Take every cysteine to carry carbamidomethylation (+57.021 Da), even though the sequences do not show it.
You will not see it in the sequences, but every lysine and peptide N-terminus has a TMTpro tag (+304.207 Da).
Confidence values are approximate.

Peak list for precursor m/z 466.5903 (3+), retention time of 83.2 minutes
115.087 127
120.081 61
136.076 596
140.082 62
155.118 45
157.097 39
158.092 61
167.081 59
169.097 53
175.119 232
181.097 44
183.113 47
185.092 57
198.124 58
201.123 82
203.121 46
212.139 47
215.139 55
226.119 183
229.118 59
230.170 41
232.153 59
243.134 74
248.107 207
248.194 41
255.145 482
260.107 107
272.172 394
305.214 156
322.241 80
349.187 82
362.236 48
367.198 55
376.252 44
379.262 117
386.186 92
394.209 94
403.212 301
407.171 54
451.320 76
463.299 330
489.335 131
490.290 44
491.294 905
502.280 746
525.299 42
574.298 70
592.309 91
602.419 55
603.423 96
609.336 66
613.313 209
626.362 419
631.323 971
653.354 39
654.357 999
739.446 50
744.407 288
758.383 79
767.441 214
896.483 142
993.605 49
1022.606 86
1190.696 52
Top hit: WYLEVMPR
Probability: 99%
Mods: only the fixed ones; Formula: C60[13C]7H101N13[15N]2O15S; Theoretical neutral mass: 1396.7498 Da; Bond coverage: 7 of 7; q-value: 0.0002; Species: Rattus norvegicus; Precursor neutral mass: 1396.749 Da; Order taken from the database: none
Fragment assignments: 175.119 (y1+ +R) | 272.172 (y2+ +P) | 403.212 (y3+ +M) | 502.280 (y4+ +V) | 631.323 (y5+ +E) | 744.407 (y6+ +L) | 491.294 (b1+ +W) | 654.357 (b2+ +Y) | 767.441 (b3+ +L) | 896.483 (b4+ +E) | 158.092 (y1-NH3+) | 255.145 (y2-NH3+) | 386.186 (y3-NH3+) | 243.134 (y4-NH3++) | 613.313 (y5-H2O+) | 463.299 (a1+) | 626.362 (a2+) | 739.446 (a3+) | 201.123 (internal EV-CO) | 229.118 (internal EV) | 136.076 (Y immonium) | 305.214 (tag ion)

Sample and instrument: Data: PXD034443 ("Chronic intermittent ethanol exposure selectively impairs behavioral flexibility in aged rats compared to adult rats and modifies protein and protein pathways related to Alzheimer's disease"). The sample is from Rattus norvegicus. Sample conditions: material: hippocampus; time: young adult (8 weeks old at start); tmt mix: ethanol gavage and water gavage rats; fraction: 14. Peptides were produced with trypsin as the protease. MS used: Q Exactive HF.